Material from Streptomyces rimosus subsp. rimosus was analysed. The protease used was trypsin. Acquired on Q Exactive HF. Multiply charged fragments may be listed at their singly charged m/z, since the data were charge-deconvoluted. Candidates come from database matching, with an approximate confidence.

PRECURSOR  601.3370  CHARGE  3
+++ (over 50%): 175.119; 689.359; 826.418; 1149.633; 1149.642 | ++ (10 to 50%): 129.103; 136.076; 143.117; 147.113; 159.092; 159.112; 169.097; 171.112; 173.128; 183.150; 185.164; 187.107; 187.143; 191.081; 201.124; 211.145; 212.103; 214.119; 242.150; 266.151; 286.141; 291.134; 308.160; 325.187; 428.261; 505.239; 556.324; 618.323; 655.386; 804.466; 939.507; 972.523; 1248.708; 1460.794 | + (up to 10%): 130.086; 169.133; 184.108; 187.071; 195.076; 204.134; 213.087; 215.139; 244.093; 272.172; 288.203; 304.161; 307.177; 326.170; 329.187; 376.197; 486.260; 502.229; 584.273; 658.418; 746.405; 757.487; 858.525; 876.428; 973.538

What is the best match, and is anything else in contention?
{"NPLQTVPLLHAIESNR": "very strong"}

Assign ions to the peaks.
y1 = 175.119, y3 = 376.197, y4 = 505.239, y5 = 618.323, y6 = 689.359, y7 = 826.418, y8 = 939.507, y10 = 1149.633, y11 = 1248.708, b2 = 212.103, b3 = 325.187, y13-NH3 = 1460.794, b2-NH3 = 195.076, b3-H2O = 307.177, b3-NH3 = 308.160, a2 = 184.108, internal TV-CO = 173.128, internal PL-CO = 183.150, internal TV = 201.124, internal PL = 211.145, internal LQ = 242.150

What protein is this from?
Sulfate adenylyltransferase subunit 2 (cysD, A0ABY3YWZ3), residues 124 to 139.

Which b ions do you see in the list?
b2 and b3.

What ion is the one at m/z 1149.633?
m/z 1149.633 is assigned as y10, that is, the last 10 residues (PLLHAIESNR), charge 1+.